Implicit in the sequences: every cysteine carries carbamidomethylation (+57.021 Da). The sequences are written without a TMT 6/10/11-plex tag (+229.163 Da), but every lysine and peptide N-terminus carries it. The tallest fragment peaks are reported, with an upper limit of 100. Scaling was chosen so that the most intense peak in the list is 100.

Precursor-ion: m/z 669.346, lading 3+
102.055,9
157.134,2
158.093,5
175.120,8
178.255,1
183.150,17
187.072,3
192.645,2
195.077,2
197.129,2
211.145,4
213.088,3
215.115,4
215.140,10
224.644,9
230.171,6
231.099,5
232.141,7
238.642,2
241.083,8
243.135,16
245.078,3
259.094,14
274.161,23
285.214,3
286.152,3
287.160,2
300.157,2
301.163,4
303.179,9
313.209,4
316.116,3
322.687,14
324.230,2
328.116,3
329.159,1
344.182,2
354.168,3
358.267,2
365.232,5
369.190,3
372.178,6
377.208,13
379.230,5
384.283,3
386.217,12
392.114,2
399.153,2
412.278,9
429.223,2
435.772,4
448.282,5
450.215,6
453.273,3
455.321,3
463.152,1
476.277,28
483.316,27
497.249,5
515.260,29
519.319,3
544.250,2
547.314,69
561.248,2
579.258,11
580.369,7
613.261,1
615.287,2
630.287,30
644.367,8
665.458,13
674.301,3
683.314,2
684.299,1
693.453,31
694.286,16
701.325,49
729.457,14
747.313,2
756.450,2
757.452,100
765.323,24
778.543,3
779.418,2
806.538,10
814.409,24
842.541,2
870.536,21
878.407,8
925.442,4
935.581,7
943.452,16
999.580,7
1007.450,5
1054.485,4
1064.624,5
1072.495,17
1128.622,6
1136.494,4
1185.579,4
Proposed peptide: M(ox)VAPIIEELADEM(ox)AGR
Match confidence: 99%
Mods: oxidation on M1 and oxidation on M13; Molecular formula: C82[13C]4H145N20[15N]O29S2; Monoisotopic mass: 2005.0063 Da; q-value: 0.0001; Source protein: Thioredoxin (Dhaf_3584, B8FQR4)
Ions assigned: b5 = 757.452, b3 = 547.314, y7-64 = 701.325, b5-64 = 693.453, y6-64 = 630.287, y5-64 = 515.260, b2 = 476.277, b3-64 = 483.316, y7 = 765.323, y8-64 = 814.409, b6 = 870.536, y10-64 = 1072.495, PI-28 internal = 183.150, IE internal = 243.135, y6 = 694.286, y9-64 = 943.452, a5 = 729.457, EE internal = 259.094, b1 = 377.208, y4-64 = 386.217, y5 = 579.258, b6-64 = 806.538, IE-28 internal = 215.140, imm. E = 102.055, y3 = 303.179, b2-64 = 412.278, y1 = 175.120, EE-18 internal = 241.083, y8 = 878.407, b4 = 644.367, b7 = 999.580, y2 = 232.141, b7-64 = 935.581, b4-64 = 580.369, y4 = 450.215, b8 = 1128.622, IEE internal = 372.178, cleaved tag = 230.171, a2 = 448.282, y1-17 = 158.093, b8-64 = 1064.624, y9 = 1007.450, EE-28 internal = 231.099, PI internal = 211.145, y11-64 = 1185.579, y10 = 1136.494, y2-17 = 215.115, y3-17 = 286.152, PIIE internal = 453.273, a3 = 519.319, IEE-18 internal = 354.168, DE internal = 245.078, AD internal = 187.072, ADE internal = 316.116, PII internal = 324.230, y5-18 = 561.248, a6 = 842.541, LAD internal = 300.157, y7-18 = 747.313, DEM(ox) internal = 392.114, ADEM(ox) internal = 463.152

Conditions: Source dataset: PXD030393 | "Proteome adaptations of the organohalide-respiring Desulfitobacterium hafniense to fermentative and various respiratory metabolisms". The origin of the sample is Desulfitobacterium hafniense DCB-2. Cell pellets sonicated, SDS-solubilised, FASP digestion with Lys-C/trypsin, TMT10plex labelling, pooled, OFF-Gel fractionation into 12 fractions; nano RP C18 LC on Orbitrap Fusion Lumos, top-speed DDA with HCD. Recorded for this sample: strain: DCB-2; material: cells; extract: OFF-Gel peptide fraction; fraction: 01. Protein cleavage by trypsin. MS instrument: Orbitrap Fusion Lumos | fragmentation: HCD.